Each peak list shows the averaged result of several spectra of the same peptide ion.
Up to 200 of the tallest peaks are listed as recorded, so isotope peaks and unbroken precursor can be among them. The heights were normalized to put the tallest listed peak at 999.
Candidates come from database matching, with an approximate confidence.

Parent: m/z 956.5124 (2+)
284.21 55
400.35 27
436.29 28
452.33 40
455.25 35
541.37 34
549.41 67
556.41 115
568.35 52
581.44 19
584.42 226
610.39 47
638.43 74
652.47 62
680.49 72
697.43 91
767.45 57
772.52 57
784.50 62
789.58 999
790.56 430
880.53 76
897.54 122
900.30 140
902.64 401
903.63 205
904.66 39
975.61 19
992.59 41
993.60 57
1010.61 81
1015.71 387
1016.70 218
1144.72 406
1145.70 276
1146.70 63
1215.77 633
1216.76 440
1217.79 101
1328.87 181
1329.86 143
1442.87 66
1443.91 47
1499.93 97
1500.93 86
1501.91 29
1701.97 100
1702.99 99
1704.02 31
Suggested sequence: LPSDGNLAELLPADFLAR
Estimated confidence: high
Matched intensity: 88%
Fragment matches: 452.33 (b5-H2O); 556.41 (a6); 584.42 (b6); 680.49 (b7-NH3); 697.43 (b7); 772.52 (y7-NH3); 789.58 (y7); 790.56 (y7 iso1); 880.53 (b9-NH3); 897.54 (b9); 900.30 (y17^2+); 902.64 (y8); 903.63 (y8 iso1); 992.59 (b10-H2O); 993.60 (b10-NH3); 1010.61 (b10); 1015.71 (y9); 1016.70 (y9 iso1); 1144.72 (y10); 1145.70 (y10 iso1); 1215.77 (y11); 1216.76 (y11 iso1); 1328.87 (y12); 1329.86 (y12 iso1); 1442.87 (y13); 1443.91 (y13 iso1); 1499.93 (y14); 1500.93 (y14 iso1); 1701.97 (y16); 1702.99 (y16 iso1)

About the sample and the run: organism=Zea mays. Fragmentation type: HCD. Fragment tolerance: 0.5 m/z.